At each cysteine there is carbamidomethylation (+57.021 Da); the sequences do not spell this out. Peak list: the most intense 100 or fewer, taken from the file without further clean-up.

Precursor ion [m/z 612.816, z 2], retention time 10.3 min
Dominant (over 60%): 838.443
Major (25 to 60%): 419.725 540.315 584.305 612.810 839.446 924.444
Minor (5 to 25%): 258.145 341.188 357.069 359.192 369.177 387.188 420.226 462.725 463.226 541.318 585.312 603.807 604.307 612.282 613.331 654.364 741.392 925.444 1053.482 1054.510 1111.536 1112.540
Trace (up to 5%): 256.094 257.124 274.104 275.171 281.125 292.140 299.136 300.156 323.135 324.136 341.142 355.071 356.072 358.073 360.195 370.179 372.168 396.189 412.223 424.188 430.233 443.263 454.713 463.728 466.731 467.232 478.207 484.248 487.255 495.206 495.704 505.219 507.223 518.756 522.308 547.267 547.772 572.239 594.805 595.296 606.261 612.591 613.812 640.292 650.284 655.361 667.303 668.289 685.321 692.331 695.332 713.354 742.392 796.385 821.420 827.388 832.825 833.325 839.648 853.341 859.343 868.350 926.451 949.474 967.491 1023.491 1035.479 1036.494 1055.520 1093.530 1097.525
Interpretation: IGSEPSNPPAGAK 99%
Formula: C52H85N15O19
Calculated monoisotopic mass: 1223.6146 Da
Backbone bonds with an ion: 9 of 12
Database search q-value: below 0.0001
Protein: 2Fe-2S iron-sulfur cluster binding domain-containing protein (HNV28_23970, A0A7Y4ILJ2)
Protein positions: 29-41
Protein's organism: Myxococcus xanthus
Residues the ladder does not order: P9-A10, G11-K13
Matched peaks: 256.094 [internal GSE-H2O]; 258.145 [b3]; 274.104 [internal GSE]; 275.171 [y3]; 281.125 [internal PSN-H2O]; 299.136 [internal PSN]; 359.192 [a4]; 360.195 [a4 isotope]; 369.177 [b4-H2O]; 370.179 [b4-H2O isotope]; 387.188 [b4]; 396.189 [internal PSNP]; 419.725 [y9++]; 420.226 [y9++ isotope]; 443.263 [y5]; 484.248 [b5]; 518.756 [y11-H2O++]; 540.315 [y6]; 541.318 [y6 isotope]; 547.267 [y12-H2O++]; 547.772 [y12-H2O++ isotope]; 603.807 [precursor-H2O++]; 604.307 [precursor-H2O++ isotope]; 654.364 [y7]; 667.303 [b7-H2O]; 668.289 [b7-NH3]; 685.321 [b7]; 741.392 [y8]; 742.392 [y8 isotope]; 821.420 [y9-NH3]; 838.443 [y9]; 839.446 [y9 isotope]; 949.474 [y10-H2O]; 967.491 [y10]; 1036.494 [y11-H2O]; 1054.510 [y11]; 1055.520 [y11 isotope]; 1093.530 [y12-H2O]; 1111.536 [y12]; 1112.540 [y12 isotope]
Apparently also in the isolation window: AVEPNEPGPGEK [z=2] - 300.156 [b3]; 430.233 [y4]; 487.255 [y5]; 584.305 [y6]; 640.292 [b6]; 827.388 [y8]; 924.444 [y9]; 1053.482 [y10]

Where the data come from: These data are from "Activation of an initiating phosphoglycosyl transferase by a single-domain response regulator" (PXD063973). Biological source: Myxococcus xanthus DK 1622. Experimental condition: strain: DK1622 background; material: cells. Proteins were subjected to digestion with trypsin. Fragment spectra were generated by HCD and measured on Orbitrap Exploris 480.